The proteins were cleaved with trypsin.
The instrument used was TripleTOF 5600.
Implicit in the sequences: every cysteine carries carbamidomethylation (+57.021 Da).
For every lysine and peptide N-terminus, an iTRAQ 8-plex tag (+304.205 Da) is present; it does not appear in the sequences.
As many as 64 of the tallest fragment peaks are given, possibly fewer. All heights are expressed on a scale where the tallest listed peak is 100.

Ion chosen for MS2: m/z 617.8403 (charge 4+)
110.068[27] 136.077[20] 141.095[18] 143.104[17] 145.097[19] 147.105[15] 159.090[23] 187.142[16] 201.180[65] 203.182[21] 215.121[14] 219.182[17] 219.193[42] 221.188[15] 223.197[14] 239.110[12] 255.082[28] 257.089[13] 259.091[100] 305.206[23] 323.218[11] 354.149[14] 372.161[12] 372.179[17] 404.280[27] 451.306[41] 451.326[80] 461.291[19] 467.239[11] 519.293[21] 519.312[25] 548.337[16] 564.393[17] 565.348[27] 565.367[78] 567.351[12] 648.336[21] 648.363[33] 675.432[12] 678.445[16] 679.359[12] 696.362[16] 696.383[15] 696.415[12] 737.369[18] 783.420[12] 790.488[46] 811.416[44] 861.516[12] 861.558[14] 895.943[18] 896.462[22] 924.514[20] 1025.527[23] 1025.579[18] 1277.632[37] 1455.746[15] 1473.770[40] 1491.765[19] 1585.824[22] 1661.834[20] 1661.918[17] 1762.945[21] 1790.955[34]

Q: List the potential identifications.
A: VDEYITHN[+0.9840]LTLGEINK (confidence 0.95)

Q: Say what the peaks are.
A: 451.33 [y1] | 565.37 [y2] | 811.42 [b4] | 1473.77 [b10-H2O] | 1277.63 [b8] | 648.36 [b3] | 404.28 [b1] | 519.31 [b2] | 1025.53 [b6] | 924.51 [b5] | 136.08 [imm Y] | 1491.77 [b10] | 895.94 [b13^2] | 737.37 [b10-H2O^2] | 678.45 [y3] | 548.34 [y2-NH3] | 783.42 [a4]

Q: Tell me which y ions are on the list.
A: y1, y2 and y3.

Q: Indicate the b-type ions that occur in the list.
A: b1, b2, b3, b4, b5, b6, b8, b10 and b13.

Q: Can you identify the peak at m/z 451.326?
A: The signal at m/z 451.326 is annotated y1: the last residue (K), charge 1+.